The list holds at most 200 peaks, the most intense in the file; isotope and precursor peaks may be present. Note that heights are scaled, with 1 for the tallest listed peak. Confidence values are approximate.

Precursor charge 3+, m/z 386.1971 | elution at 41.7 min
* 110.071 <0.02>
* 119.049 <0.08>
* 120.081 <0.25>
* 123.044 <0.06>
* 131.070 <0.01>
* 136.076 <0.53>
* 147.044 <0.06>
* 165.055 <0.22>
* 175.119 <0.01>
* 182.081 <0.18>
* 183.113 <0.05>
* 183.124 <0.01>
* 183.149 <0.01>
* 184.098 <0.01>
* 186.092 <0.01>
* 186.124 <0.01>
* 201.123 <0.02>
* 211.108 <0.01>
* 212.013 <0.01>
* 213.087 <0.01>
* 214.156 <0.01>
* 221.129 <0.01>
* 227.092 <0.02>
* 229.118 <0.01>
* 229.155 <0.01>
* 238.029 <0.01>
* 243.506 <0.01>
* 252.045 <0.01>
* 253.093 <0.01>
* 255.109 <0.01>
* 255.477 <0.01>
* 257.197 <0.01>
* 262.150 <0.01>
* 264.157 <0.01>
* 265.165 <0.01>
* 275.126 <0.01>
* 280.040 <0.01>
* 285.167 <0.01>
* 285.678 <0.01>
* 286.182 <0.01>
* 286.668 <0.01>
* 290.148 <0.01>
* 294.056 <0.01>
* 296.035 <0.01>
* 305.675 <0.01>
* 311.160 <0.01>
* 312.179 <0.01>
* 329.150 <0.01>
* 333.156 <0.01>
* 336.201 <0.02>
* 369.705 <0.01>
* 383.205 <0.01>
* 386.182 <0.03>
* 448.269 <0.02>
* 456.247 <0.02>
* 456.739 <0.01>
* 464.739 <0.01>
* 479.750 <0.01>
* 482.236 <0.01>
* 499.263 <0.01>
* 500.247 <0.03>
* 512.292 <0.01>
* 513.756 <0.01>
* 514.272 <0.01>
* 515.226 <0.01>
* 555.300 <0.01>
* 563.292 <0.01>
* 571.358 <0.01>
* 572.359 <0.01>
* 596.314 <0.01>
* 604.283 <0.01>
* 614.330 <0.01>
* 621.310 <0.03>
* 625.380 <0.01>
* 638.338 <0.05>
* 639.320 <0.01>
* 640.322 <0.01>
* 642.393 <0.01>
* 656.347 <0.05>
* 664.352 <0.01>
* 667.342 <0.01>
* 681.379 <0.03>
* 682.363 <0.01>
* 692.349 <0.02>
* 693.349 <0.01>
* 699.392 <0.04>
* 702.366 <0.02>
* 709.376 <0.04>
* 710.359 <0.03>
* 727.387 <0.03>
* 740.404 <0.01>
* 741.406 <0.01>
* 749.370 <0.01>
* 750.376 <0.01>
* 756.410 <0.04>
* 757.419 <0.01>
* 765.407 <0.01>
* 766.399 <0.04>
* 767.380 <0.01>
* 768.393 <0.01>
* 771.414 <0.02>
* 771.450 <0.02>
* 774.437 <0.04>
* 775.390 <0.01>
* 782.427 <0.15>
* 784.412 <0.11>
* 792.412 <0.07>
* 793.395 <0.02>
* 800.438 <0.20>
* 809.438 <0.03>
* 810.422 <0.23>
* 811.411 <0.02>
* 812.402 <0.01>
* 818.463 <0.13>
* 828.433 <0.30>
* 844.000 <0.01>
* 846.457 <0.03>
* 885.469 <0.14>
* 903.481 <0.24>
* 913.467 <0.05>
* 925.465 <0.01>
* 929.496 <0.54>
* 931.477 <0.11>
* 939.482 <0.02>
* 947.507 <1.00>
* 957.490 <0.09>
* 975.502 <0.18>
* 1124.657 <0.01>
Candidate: EVRDRATFY
Confidence: 99%
Modifications: none
Theoretical neutral mass: 1155.5673 Da
Intensity explained: 54%
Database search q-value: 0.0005
Observed mass: 1155.569 Da
Residues whose order the peaks leave open: R3-D4
Annotation: 120.081 imm F, 136.076 imm Y, 182.081 y(1)+, 201.123 a(2)+, 211.108 b(2)-H2O+, 229.118 b(2)+, 329.150 y(2)+, 464.739 y(7)++, 482.236 b(4)-H2O+, 500.247 b(4)+, 514.272 y(8)++, 638.338 b(5)-H2O+, 639.320 b(5)-NH3+, 640.322 b(5)-NH3+ 13C, 656.347 b(5)+, 699.392 a(6)+, 709.376 b(6)-H2O+, 710.359 b(6)-NH3+, 727.387 b(6)+, 800.438 a(7)+, 810.422 b(7)-H2O+, 811.411 b(7)-NH3+, 828.433 b(7)+, 947.507 a(8)+, 957.490 b(8)-H2O+, 975.502 b(8)+
Likely co-fragmented peptide: YVHDAPVRSL [z=3] - 515.226 b(4)+, 571.358 y(5)+, 642.393 y(6)+, 757.419 y(7)+

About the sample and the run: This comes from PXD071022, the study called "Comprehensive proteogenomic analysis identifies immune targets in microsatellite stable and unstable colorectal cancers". Sample species: Homo sapiens. Experimental condition: material: primary tumor tissue (colon); clinical group: colorectal adenocarcinoma; extract: HLA class I peptides (W6/32 immunoprecipitation). Protease: none. Spectrometer: Orbitrap Ascend.